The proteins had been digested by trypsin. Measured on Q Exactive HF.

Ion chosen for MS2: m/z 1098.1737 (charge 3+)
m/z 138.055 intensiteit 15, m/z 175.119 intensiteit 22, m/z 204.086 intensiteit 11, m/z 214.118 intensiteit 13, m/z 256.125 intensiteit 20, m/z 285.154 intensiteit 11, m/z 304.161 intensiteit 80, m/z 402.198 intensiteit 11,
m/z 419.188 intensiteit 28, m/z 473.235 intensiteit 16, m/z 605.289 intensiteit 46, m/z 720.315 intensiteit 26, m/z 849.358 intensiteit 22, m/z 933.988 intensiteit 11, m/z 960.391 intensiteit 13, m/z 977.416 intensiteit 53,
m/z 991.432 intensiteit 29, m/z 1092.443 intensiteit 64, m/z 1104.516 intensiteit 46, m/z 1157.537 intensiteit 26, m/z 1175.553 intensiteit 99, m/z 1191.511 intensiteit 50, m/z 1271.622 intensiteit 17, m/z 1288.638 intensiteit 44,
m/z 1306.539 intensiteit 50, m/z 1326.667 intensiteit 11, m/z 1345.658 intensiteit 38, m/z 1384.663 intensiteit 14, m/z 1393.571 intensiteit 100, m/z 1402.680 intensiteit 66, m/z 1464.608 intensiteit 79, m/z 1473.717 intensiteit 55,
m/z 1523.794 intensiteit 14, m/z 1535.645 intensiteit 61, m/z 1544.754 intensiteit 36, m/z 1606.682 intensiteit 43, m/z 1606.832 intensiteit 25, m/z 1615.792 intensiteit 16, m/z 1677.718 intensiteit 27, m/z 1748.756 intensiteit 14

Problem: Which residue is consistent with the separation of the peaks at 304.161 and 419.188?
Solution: The spacing comes out at 115.027. That corresponds to aspartate (D), residue mass 115.027.

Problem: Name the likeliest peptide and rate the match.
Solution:
* TTAQASSNTELALGGAAAAAAASDVDQEDSVDER 99%

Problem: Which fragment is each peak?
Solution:
- y1, 175.119
- internal-AAA, 214.118
- internal-AAAA, 285.154
- y2, 304.161
- b4, 402.198
- y3, 419.188
- b5, 473.235
- y5, 605.289
- y6, 720.315
- y7, 849.358
- y8-NH3, 960.391
- y8, 977.416
- b10, 991.432
- y9, 1092.443
- b11, 1104.516
- b12-H2O, 1157.537
- b12, 1175.553
- y10, 1191.511
- b13-NH3, 1271.622
- b13, 1288.638
- y11, 1306.539
- b14, 1345.658
- b15-H2O, 1384.663
- y12, 1393.571
- b15, 1402.680
- y13, 1464.608
- b16, 1473.717
- y14, 1535.645
- b17, 1544.754
- y15, 1606.682
- b18, 1615.792
- y16, 1677.718
- y17, 1748.756

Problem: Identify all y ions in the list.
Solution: y1, y2, y3, y5, y6, y7, y8, y9, y10, y11, y12, y13, y14, y15, y16 and y17.

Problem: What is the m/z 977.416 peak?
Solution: m/z 977.416 is assigned as y8, that is, the last 8 residues (QEDSVDER), charge 1+.

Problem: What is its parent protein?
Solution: E3 ubiquitin-protein ligase RNF14 (Rnf14, A6J3G1), residues 158 to 191; the same sequence is also encoded elsewhere (other genes: 1).